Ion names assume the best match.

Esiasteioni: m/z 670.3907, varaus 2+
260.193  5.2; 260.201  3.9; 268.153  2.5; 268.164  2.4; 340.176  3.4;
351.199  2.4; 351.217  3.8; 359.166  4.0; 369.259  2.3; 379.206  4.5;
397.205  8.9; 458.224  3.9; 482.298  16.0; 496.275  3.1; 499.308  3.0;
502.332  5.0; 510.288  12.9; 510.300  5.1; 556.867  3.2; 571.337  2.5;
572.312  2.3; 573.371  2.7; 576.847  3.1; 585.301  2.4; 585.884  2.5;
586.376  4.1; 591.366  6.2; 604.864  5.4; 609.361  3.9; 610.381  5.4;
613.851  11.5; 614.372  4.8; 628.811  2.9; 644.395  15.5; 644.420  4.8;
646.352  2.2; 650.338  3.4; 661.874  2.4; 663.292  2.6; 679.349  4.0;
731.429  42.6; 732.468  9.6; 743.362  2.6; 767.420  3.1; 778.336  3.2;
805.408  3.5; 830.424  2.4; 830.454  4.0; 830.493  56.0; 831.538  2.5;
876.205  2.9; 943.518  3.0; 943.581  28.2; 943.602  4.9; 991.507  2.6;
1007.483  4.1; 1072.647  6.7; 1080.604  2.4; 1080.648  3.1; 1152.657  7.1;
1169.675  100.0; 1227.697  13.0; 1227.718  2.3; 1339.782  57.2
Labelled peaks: y2 260.193, y4 502.332, y5 573.371, y6 644.395, y7 731.429, y8 830.493, y9 943.581, y11 1169.675, y12 2+ 613.851, b3 268.164, b4 397.205, b5 510.288, b6 609.361, b8 767.420, b11 1080.604, y11-NH3 1152.657, a5 482.298, prec-NH3 2+ 661.874, prec 1339.782
Peptide: LGPELVSAAEILK
Reliability: 0.99
Mods: none
Formula: C61H106N14O19
Theoretical neutral mass: 1338.7759 Da
Error: -6.7 ppm
Intensity explained: 69%
Bond coverage: 10 of 12
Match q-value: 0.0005
Neutral mass: 1338.767 Da
Order taken from the database: E10-I11, L12-K13

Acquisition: Digestion: trypsin. For these measurements the instrument was autoflex and fragmentation was done by CID.